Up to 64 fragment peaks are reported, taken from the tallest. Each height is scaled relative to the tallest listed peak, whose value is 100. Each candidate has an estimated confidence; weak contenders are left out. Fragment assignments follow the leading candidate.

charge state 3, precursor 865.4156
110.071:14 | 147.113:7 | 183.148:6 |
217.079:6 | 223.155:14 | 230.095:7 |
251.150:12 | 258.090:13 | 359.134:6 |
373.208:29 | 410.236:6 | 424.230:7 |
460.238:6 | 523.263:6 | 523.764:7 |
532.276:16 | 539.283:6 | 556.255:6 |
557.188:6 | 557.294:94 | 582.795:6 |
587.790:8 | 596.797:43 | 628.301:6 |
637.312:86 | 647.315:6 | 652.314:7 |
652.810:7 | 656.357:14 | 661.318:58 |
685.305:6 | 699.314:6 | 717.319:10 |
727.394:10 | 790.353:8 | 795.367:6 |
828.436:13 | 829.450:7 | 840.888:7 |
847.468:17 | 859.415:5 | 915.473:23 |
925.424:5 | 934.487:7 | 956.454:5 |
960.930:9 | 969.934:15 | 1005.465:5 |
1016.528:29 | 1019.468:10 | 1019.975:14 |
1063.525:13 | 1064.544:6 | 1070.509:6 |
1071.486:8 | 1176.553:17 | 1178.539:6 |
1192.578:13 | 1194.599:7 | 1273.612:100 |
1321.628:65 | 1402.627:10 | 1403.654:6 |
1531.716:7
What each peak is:
  147.113 y1 +K
  373.208 y3 +PE
  460.238 y4 +S
  557.294 y5 +P
  656.357 y6 +V
  727.394 y7 +A
  828.436 y8 +T
  915.473 y9 +S
  1016.528 y10 +T
  1176.553 y11 +C(+57.02)
  1273.612 y12 +P
  637.312 y12^2+
  1402.627 y13 +E
  1531.716 y14 +E
  251.150 b2 +HI
  847.468 b7
  424.230 b7^2+
  934.487 b8 +S
  1063.525 b9 +E
  532.276 b9^2+
  1192.578 b10 +E
  596.797 b10^2+
  1321.628 b11 +E
  661.318 b11^2+
  969.934 b17^2+
  1019.468 b18^2+ +V
  539.283 y5-H2O
  628.301 y12-H2O^2+
  829.450 b7-H2O
  523.263 b9-H2O^2+
  523.764 b9-NH3^2+
  587.790 b10-H2O^2+
  652.314 b11-H2O^2+
  652.810 b11-NH3^2+
  925.424 b16-H2O^2+
  960.930 b17-H2O^2+
  223.155 a2
  859.415 precursor-H2O^3+
  217.079 internal-SE
  230.095 internal-PC(+57.02)-CO
  258.090 internal-PC(+57.02)
  685.305 internal-PLSEEE
  110.071 imm. H
  1019.975 b18^2+ 13C
ID: HIKEEPLSEEEPC(+57.02)TSTAVPSPEK, 0.99
Molecular formula: C110H176N28O42S | Precursor mass error: +1.2 ppm | Protein match: Nucleolar protein 58 (Nop58, Q6DFW4) | Species: Mus musculus | Neutral mass: 2593.225 Da | Residues the ladder does not order: H1-I2, K3-L7, P21-E22

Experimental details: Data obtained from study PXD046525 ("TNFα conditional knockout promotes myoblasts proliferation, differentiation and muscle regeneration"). Species of origin: Mus musculus. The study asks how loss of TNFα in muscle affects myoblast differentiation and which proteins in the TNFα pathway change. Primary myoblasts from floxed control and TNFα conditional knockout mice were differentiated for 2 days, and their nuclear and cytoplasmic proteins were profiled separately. Sample conditions: material: primary myoblasts; genotype: floxed control (Tnf flox); time: 2 days differentiation; extract: nuclear protein fraction. The enzyme used for digestion was trypsin. Note that the data were acquired on Orbitrap Exploris 480 with HCD fragmentation.